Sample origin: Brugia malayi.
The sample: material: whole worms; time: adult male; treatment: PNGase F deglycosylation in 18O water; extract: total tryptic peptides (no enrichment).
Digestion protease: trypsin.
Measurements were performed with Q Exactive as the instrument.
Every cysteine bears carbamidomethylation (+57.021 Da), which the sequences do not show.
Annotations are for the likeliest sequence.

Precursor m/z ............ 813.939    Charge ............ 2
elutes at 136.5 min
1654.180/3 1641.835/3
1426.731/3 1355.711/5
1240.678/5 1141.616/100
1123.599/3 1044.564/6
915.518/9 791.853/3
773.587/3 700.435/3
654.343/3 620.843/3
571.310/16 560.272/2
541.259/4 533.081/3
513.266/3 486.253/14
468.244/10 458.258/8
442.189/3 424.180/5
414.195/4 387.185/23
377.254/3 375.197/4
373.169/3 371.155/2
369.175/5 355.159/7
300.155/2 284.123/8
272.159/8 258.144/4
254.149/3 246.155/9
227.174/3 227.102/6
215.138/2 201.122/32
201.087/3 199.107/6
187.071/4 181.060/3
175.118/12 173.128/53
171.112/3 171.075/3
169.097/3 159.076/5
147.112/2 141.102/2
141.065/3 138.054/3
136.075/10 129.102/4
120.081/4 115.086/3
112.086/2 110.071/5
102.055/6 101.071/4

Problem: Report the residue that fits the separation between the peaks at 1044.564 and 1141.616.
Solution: The residue mass of proline (P) is 97.053, which matches the gap of 97.052.

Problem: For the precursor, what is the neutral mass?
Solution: Using (m/z − 1.00728) × 2, the mass is 1625.863 Da.

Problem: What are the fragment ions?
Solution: 1141.616 y11, 173.128 a2, 201.122 b2, 387.185 b4, 571.310 y11(2+), 486.253 b5, 175.118 y1, 468.244 b5-H2O, 915.518 y9, 246.155 y2, 458.258 a5, 272.159 b3, 284.123 int(PEG), 1044.564 y10, 102.055 imm. E, 227.102 int(PE), 199.107 int(PE-CO), 369.175 b4-H2O, 159.076 int(SA), 1355.711 y13, 1240.678 y12, 541.259 int(PEGSAV), 187.071 int(AD), 375.197 y3, 258.144 int(SAV), 141.065 int(SA-H2O), 442.189 int(PEGSA), 227.174 int(LL), 1123.599 y11-H2O, 700.435 y6, 620.843 y12(2+), 171.112 int(AV), 201.087 int(EA), 254.149 b3-H2O, 371.155 int(PEGS), 112.086 imm. R-NH3, 300.155 int(IAD)

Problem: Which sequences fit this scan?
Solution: SIADVPEGSAVLLEAR
Confidence in the match: 99%

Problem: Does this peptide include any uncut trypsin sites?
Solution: No missed sites.

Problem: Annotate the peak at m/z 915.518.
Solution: The ion observed at m/z 915.518 is y9. It represents the last 9 residues (GSAVLLEAR), charge 1+.